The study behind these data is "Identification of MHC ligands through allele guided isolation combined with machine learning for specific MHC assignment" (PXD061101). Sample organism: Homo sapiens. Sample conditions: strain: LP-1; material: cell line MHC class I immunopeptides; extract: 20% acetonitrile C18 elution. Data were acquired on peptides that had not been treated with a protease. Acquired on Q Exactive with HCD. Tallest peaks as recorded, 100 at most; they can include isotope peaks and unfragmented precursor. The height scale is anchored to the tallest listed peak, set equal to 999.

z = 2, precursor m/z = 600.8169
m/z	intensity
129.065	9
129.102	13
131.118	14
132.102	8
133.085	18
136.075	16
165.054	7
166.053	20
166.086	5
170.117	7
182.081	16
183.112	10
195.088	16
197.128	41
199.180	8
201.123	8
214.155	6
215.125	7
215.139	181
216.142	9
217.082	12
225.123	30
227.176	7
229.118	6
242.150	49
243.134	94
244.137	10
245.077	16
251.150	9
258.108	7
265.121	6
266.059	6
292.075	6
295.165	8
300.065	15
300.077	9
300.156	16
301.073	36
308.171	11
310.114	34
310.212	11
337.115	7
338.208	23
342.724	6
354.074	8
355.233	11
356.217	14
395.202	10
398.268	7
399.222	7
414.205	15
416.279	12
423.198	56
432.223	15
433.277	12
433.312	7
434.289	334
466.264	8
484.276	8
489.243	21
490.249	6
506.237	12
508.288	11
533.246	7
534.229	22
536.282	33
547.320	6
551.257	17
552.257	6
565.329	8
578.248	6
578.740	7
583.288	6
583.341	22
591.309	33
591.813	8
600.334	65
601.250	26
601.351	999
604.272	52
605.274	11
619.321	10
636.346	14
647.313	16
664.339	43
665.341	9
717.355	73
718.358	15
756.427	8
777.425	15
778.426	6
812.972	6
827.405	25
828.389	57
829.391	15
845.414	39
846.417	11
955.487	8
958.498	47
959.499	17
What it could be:
1. EIIQIDGHIY: confident
Elemental formula: C55H85N13O17; Theoretical neutral mass: 1199.6186 Da; Bond coverage: 8 of 9; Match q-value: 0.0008; Order not shown by the fragments: E1-I2
Annotation: 136.08 Imm-Y | 182.08 y1 | 215.14 a2 | 216.14 a2+i | 225.12 b2-H2O | 243.13 b2 | 244.14 b2+i | 295.17 y2 | 308.17 int GHI | 310.11 int DGH | 338.21 b3-H2O | 355.23 int IIQ | 356.22 b3 | 414.21 y7-H2O²⁺ | 423.20 int IDGH | 432.22 y3 | 466.26 b4-H2O | 484.28 b4 | 489.24 y4 | 490.25 y4+i | 604.27 y5 | 605.27 y5+i | 717.36 y6 | 718.36 y6+i | 827.41 y7-H2O | 828.39 y7-NH3 | 829.39 y7-NH3+i | 845.41 y7 | 846.42 y7+i | 958.50 y8 | 959.50 y8+i